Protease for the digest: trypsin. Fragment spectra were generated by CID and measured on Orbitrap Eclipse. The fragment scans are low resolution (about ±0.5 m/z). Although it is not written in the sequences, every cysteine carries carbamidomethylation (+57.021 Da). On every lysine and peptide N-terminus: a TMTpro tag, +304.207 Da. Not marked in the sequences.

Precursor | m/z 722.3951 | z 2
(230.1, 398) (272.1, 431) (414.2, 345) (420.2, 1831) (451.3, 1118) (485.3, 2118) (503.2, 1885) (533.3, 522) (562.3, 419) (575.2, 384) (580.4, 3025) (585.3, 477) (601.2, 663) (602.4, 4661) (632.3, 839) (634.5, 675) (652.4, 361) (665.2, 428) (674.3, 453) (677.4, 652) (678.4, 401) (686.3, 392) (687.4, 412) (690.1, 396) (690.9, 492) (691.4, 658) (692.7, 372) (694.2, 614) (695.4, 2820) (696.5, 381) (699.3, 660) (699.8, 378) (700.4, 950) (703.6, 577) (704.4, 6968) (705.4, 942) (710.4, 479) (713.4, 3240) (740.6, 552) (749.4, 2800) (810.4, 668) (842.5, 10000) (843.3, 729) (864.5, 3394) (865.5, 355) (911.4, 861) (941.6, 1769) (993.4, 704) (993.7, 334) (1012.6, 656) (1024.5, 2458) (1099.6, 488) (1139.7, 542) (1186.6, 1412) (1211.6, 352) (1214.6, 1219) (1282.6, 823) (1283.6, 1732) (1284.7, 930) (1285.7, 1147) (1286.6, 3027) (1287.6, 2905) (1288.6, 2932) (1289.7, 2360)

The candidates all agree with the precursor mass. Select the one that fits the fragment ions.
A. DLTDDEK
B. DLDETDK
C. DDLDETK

Option A, DLTDDEK. Matched b and y fragment ions: 12 for A, 6 for B and 4 for C.

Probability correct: 0.99
Fragment assignments: y1 (451.3), y2 (580.4), y3 (695.4), y4 (810.4), y5 (911.4), y6 (1024.5), b1 (420.2), b2 (533.3), b3 (634.5), b4 (749.4), b5 (864.5), b6 (993.4), y2-H2O (562.3), y3-H2O (677.4), p-H2O²⁺ (713.4), y3 M+1 (696.5), b5 M+1 (865.5)